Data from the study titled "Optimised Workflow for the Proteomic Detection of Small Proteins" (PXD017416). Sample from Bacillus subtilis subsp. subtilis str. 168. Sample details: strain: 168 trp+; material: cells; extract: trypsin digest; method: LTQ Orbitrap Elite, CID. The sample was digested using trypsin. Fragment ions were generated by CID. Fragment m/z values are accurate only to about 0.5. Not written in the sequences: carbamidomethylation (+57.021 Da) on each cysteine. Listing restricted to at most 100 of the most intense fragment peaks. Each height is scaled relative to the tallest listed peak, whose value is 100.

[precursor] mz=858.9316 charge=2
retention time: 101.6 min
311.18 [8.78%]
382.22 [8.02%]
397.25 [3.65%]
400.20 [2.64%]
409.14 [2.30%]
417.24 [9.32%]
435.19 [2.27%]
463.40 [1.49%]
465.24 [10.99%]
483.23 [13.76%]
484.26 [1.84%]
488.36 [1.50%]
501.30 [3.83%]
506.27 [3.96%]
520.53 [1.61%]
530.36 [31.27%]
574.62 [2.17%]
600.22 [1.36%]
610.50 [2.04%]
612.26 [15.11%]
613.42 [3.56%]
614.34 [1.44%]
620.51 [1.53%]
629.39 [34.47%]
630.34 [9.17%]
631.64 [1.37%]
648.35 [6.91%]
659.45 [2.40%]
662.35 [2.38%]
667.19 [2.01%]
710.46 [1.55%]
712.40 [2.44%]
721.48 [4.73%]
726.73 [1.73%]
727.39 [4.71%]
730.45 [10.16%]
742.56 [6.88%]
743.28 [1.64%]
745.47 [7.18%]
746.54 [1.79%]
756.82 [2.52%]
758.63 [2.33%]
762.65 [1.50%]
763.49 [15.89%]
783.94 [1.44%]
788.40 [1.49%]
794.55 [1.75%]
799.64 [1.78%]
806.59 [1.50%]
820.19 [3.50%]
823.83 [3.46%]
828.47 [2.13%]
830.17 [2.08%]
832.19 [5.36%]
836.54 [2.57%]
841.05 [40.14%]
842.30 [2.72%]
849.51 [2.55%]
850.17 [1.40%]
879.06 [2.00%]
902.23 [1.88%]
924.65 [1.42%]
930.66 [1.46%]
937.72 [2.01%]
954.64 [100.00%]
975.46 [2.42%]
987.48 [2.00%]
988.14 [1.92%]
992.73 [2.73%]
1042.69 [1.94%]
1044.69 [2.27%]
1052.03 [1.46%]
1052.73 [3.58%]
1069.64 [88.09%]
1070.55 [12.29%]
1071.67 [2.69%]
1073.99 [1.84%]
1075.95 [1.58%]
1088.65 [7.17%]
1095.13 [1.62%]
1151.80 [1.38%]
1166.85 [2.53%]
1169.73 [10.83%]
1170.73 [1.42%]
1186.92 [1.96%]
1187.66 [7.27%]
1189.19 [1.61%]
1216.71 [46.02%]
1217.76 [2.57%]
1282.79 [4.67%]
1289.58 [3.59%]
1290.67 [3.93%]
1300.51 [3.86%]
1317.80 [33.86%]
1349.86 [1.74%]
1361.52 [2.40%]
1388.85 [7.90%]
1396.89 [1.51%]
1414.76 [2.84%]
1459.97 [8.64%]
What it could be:
  EQAATFDPDIVLNQR (prob. 99%)
Chemical formula: C74H117N21O26; Monoisotopic mass: 1715.8479 Da; Bonds covered: 11 of 14; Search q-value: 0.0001; Protein: Ferredoxin--NADP reductase 1 (ycgT, O31475); Location: 75-89; Organism: Bacillus subtilis
Peak annotations:
311.18 b3-H2O+
382.22 b4-H2O+
417.24 y3+
483.23 b5-H2O+
501.30 b5+
530.36 y4+
629.39 y5+
648.35 b6+
659.45 y11++
730.45 y13++
742.56 y6+
745.47 b7-H2O+
746.54 b7-H2O+ M+1
763.49 b7+
954.64 y8+
975.46 b9+
1052.73 y9-NH3+
1069.64 y9+
1088.65 b10+
1169.73 b11-H2O+
1170.73 b11-H2O+ M+1
1187.66 b11+
1216.71 y10+
1217.76 y10+ M+1
1282.79 b12-H2O+
1317.80 y11+
1388.85 y12+
1414.76 b13+
1459.97 y13+